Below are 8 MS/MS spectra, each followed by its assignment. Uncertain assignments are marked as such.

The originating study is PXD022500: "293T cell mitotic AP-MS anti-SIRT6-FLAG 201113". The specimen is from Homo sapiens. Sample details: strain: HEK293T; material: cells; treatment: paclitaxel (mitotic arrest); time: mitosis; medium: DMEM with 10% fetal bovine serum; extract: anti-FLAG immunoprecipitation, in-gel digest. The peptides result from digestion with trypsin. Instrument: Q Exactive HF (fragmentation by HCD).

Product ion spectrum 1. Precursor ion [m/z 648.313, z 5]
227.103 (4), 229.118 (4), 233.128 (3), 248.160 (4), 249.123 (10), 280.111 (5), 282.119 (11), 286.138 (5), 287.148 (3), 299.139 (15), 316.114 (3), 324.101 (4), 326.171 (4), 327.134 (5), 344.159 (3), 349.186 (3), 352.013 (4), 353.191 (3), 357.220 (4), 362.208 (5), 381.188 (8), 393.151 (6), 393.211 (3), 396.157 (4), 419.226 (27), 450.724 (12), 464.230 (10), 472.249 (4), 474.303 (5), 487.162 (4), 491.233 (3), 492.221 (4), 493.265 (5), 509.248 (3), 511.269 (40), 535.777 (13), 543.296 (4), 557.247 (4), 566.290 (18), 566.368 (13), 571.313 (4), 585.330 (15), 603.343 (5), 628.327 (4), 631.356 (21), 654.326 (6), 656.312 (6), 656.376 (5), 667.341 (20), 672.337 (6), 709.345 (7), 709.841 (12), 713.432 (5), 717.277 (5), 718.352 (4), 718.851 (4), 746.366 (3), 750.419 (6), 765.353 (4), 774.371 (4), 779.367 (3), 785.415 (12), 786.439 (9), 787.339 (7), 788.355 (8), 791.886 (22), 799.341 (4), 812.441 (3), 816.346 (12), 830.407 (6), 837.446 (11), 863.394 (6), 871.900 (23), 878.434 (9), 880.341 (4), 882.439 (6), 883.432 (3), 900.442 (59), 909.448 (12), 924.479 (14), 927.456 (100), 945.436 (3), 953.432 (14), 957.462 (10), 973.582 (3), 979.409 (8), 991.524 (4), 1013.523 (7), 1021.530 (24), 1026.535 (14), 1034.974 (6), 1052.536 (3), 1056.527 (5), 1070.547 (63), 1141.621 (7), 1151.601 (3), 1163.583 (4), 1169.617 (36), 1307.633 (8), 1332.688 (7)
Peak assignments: {"248.160": "y2", "362.208": "y4", "419.226": "y5", "566.290": "y6", "667.341": "y7", "830.407": "y8", "927.456": "y9", "464.230": "y9++", "357.220": "b3", "585.330": "b5", "656.376": "b6", "785.415": "b7", "393.211": "b7++", "900.442": "b8", "450.724": "b8++", "1056.527": "b10", "1034.974": "b18++", "909.448": "y9-H2O", "882.439": "b8-H2O", "883.432": "b8-NH3", "316.114": "internal AED", "472.249": "internal SRVE", "487.162": "internal YYC[+57.0215]"}
Peptide: ISRVEAEDVGVYYC[+57.0215]AN[+0.9840]LQELPYTFGGGTK
Confidence in the match: medium
Competing matches: ISRVEAEDVGVYYC[+57.0215]ANLQ[+0.9840]ELPYTFGGGTK (very low)

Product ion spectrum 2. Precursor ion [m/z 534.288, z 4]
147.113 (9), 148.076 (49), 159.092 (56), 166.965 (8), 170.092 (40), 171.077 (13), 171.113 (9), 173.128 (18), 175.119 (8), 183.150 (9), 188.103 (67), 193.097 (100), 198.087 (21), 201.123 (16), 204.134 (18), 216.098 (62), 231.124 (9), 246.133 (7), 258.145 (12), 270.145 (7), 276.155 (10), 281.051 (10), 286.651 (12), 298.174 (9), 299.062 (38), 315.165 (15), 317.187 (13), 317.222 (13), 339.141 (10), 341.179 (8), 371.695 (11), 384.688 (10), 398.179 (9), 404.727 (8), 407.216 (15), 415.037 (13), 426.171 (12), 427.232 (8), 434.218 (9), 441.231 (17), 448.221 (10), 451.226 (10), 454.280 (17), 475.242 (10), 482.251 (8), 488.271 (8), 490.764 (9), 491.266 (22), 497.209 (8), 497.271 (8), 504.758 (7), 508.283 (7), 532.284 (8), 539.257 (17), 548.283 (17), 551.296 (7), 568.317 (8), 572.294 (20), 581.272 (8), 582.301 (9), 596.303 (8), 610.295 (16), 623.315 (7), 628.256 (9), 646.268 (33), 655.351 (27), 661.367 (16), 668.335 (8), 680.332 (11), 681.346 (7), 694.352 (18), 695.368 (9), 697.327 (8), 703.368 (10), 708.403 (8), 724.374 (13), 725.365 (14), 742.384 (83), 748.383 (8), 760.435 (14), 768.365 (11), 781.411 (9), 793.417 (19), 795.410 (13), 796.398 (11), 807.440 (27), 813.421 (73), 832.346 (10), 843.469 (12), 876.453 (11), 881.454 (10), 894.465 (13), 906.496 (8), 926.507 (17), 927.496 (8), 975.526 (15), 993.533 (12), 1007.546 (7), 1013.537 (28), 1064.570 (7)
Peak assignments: {"147.113": "y1", "204.134": "y2", "317.222": "y3", "454.280": "y4", "568.317": "y5", "655.351": "y6", "742.384": "y7", "371.695": "y7++", "813.421": "y8", "407.216": "y8++", "926.507": "y9", "1013.537": "y10", "216.098": "b2", "315.165": "b3", "448.221": "b8++", "504.758": "b9++", "661.367": "b12++", "551.296": "y5-NH3", "276.155": "y5-NH3++", "724.374": "y7-H2O", "725.365": "y7-NH3", "795.410": "y8-H2O", "796.398": "y8-NH3", "198.087": "b2-H2O", "748.383": "b7-H2O", "596.303": "b11-NH3++", "188.103": "a2", "339.141": "internal SNH", "426.171": "internal SSNH"}
Peptide: [+57.0215]-SAVADKHELLSLASSNHLGK
Confidence in the match: medium

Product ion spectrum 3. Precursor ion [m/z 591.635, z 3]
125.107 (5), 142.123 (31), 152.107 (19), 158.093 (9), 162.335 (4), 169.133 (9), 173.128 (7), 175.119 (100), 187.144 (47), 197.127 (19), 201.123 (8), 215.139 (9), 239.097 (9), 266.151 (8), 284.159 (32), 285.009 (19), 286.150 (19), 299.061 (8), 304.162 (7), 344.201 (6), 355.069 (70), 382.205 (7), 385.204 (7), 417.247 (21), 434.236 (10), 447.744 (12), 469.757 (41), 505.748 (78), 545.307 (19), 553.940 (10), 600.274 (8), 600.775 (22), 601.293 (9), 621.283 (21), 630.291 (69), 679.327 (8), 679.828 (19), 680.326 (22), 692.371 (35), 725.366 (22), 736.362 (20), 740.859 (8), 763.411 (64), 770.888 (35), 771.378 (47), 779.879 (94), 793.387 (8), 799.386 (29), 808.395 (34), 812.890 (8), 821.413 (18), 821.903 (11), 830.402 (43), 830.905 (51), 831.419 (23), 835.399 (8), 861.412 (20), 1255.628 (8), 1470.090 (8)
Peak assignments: {"175.119": "y1", "304.162": "y2", "417.247": "y3", "545.307": "y4", "692.371": "y5", "763.411": "y6", "382.205": "y6++", "630.291": "y10++", "679.828": "y11++", "736.362": "y12++", "779.879": "y13++", "830.402": "y14++", "553.940": "y14+++", "215.139": "b2", "158.093": "y1-NH3", "286.150": "y2-H2O", "621.283": "y10-H2O++", "770.888": "y13-H2O++", "771.378": "y13-NH3++", "821.413": "y14-H2O++", "821.903": "y14-NH3++", "197.127": "b2-H2O", "284.159": "b3-H2O", "187.144": "a2", "173.128": "internal SL-CO", "201.123": "internal SL", "680.326": "y11++ iso1", "830.905": "y14++ iso1"}
Peptide: LTSLVPFVDAFQLER, carrying a calcium ion in place of two protons (+37.947 Da) at an undetermined site
Confidence in the match: fairly high
Protein match: Eukaryotic translation initiation factor 3 subunit A (EIF3A, Q14152)

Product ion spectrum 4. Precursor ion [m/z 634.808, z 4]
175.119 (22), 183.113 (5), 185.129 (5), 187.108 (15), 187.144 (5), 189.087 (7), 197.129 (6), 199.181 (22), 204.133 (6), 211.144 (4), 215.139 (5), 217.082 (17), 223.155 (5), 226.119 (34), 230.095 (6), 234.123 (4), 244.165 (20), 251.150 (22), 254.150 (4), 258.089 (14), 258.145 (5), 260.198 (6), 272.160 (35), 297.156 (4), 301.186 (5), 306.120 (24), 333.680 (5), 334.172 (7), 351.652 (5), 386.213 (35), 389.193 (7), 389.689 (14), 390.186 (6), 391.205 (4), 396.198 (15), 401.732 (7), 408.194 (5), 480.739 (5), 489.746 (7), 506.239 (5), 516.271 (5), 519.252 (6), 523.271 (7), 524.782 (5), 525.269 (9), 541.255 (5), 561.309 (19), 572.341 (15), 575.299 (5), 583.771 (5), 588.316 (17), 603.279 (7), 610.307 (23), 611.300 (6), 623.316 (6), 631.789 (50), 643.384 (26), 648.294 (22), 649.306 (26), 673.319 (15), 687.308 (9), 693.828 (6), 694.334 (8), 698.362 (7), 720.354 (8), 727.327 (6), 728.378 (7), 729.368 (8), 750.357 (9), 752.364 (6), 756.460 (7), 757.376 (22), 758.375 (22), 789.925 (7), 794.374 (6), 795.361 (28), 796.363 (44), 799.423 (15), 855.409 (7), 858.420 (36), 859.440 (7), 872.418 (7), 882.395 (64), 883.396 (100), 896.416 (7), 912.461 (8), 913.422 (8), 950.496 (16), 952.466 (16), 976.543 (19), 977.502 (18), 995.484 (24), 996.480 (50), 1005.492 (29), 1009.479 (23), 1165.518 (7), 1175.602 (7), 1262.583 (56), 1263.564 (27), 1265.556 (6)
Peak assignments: {"175.119": "y1", "386.213": "y3", "523.271": "y4", "610.307": "y5", "757.376": "y6", "858.420": "y7", "1005.492": "y8", "1165.518": "y9", "1262.583": "y10", "631.789": "y10++", "251.150": "b2", "389.193": "b6++", "977.502": "b8", "506.239": "y4-NH3", "687.308": "y11-NH3++", "480.739": "b8-NH3++", "223.155": "a2", "254.150": "internal LSA-H2O", "272.160": "internal LSA", "297.156": "internal APQ", "758.375": "y6 iso1"}
Peptide: LHNFHQLSAPQPC[+57.0215]FTFSHPNR at M+1
Confidence in the match: low
Competing matches: LHN[+0.9840]FHQLSAPQPC[+57.0215]FTFSHPNR (very low); LHNFHQ[+0.9840]LSAPQPC[+57.0215]FTFSHPNR (very low)

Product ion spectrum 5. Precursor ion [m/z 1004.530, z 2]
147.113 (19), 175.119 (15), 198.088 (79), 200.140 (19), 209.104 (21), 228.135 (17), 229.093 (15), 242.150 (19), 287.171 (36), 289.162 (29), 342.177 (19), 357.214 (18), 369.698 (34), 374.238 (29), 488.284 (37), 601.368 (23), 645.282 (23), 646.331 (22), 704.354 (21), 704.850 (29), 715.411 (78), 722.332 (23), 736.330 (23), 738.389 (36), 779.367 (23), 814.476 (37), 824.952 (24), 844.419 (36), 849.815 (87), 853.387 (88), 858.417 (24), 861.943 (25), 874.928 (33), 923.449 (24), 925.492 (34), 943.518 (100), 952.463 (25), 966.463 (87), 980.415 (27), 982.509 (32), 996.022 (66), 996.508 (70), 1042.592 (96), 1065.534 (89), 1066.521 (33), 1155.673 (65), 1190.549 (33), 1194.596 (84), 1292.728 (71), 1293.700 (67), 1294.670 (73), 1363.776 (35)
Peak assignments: {"147.113": "y1", "374.238": "y3", "488.284": "y4", "601.368": "y5", "715.411": "y6", "814.476": "y7", "943.518": "y8", "1042.592": "y9", "1155.673": "y10", "1292.728": "y11", "1363.776": "y12", "925.492": "y16++", "287.171": "b2", "645.282": "b5", "853.387": "b7", "966.463": "b8", "1065.534": "b9", "704.354": "b12++", "874.928": "b15++", "357.214": "y3-NH3", "996.022": "parent-NH3++", "200.140": "internal NL-CO", "209.104": "internal AH", "228.135": "internal NL", "229.093": "internal NN", "342.177": "internal NLN", "704.850": "b12++ iso1"}
Peptide: [+57.0215]-TKENDAHLVEVNLNNIK
Confidence in the match: low
Competing matches: TK[+57.0215]ENDAHLVEVNLNNIK (very low)

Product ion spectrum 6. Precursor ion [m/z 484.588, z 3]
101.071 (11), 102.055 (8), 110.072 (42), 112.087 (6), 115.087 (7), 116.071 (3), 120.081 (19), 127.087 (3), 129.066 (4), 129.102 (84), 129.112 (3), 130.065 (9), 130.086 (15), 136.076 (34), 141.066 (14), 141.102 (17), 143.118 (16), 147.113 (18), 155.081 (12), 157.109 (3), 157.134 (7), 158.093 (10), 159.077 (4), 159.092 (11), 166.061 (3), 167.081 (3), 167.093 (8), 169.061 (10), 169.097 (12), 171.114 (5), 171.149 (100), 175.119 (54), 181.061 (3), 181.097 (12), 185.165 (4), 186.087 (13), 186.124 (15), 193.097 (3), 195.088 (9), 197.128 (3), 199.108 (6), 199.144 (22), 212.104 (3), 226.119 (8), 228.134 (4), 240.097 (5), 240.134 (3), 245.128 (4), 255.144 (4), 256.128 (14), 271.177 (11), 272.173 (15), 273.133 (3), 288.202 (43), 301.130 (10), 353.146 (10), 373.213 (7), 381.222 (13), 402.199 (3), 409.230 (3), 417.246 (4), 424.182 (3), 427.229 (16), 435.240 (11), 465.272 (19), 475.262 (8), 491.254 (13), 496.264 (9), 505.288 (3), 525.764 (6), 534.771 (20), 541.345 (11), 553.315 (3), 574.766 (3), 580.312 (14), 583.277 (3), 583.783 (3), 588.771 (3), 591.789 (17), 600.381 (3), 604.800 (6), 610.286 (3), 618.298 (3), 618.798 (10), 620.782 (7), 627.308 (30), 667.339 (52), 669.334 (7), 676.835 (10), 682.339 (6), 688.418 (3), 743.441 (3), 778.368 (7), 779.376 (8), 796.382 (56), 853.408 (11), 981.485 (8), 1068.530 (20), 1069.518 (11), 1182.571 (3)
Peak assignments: {"175.119": "y1", "288.202": "y2", "417.246": "y3", "580.312": "y4", "667.339": "y5", "796.382": "y6", "491.254": "y7++", "1068.530": "y8", "534.771": "y8++", "1182.571": "y9", "591.789": "y9++", "627.308": "y10++", "199.144": "b2", "157.109": "y1-H2O", "158.093": "y1-NH3", "271.177": "y2-NH3", "778.368": "y6-H2O", "525.764": "y8-H2O++", "583.277": "y9-NH3++", "618.298": "y10-H2O++", "618.798": "y10-NH3++", "171.149": "a2", "143.118": "internal VA-CO", "171.114": "internal VA", "186.087": "internal AN", "402.199": "internal SK[+57.0215]E", "102.055": "imm(E)", "112.087": "imm(R-NH3)", "129.112": "imm(R)", "136.076": "imm(Y)", "583.783": "y9-NH3++ iso1"}
Peptide: VVANSK[+57.0215]ESYELR
Confidence in the match: medium

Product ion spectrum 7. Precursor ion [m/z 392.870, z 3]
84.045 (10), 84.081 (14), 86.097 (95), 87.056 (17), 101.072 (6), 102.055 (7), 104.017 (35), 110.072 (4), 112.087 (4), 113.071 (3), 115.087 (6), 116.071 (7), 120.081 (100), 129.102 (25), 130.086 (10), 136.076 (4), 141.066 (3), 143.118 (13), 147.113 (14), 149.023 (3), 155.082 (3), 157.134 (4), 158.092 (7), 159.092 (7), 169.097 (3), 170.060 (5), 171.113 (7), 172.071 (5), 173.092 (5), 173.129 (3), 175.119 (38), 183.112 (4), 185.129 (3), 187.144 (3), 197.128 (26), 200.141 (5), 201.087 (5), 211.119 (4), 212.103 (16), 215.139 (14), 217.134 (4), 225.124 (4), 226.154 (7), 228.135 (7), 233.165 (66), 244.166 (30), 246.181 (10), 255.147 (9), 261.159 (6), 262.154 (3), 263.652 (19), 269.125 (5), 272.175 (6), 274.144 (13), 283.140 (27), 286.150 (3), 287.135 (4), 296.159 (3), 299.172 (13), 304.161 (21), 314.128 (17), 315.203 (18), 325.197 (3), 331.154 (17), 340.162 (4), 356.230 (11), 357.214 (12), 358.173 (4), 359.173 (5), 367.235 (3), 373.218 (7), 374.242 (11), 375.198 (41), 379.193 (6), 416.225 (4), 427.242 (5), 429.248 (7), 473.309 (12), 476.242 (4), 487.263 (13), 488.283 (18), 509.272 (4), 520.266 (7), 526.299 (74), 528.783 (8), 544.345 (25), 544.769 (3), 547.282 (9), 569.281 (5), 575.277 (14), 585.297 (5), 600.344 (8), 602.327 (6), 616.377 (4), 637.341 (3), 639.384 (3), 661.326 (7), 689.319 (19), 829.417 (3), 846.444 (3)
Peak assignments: {"175.119": "y1", "304.161": "y2", "375.198": "y3", "488.283": "y4", "602.327": "y5", "846.444": "y7", "331.154": "b2", "575.277": "b4", "689.319": "b5", "158.092": "y1-NH3", "286.150": "y2-H2O", "287.135": "y2-NH3", "358.173": "y3-NH3", "585.297": "y5-NH3", "829.417": "y7-NH3", "314.128": "b2-NH3", "547.282": "a4", "661.326": "a5", "299.172": "internal NLA", "359.173": "internal PFN", "84.045": "imm(E-H2O)", "86.097": "imm(L/I)", "87.056": "imm(N)", "102.055": "imm(E)", "112.087": "imm(R-NH3)", "120.081": "imm(F)"}
Peptide: C[+57.0215]R[+14.0157]PFNLAER
Confidence in the match: fairly high
Backbone bonds with an ion: 6 of 8 | Protein match: Kinesin-like protein KIF11 (KIF11, P52732) | Residues the ladder does not order: C1-R2, P3-F4

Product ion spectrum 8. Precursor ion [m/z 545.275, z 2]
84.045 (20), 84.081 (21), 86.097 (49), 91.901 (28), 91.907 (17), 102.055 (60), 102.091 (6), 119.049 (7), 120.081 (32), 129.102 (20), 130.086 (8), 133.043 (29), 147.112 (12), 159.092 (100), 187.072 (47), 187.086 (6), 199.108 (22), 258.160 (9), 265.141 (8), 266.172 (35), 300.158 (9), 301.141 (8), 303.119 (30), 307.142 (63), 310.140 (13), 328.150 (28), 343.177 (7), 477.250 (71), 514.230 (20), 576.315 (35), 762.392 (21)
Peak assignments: {"147.112": "y1", "307.142": "y2", "477.250": "y4", "576.315": "y5", "762.392": "y6", "199.108": "b2", "328.150": "b3", "514.230": "b4", "129.102": "y1-H2O", "130.086": "y1-NH3", "310.140": "b3-H2O", "300.158": "a3", "187.072": "internal GE", "343.177": "internal WVG", "84.045": "imm(E-H2O)", "84.081": "imm(K-NH3)", "86.097": "imm(L/I)", "102.055": "imm(E)", "133.043": "imm(C(cam))", "159.092": "imm(W)"}
Peptide: [+27.9949]-LGEWVGLC[+57.0215]K
Confidence in the match: fairly high
Backbone bonds with an ion: 6 of 8 | Protein match: Small ribosomal subunit protein eS12 (RPS12, P25398) | Residues the ladder does not order: L1-G2, G6-L7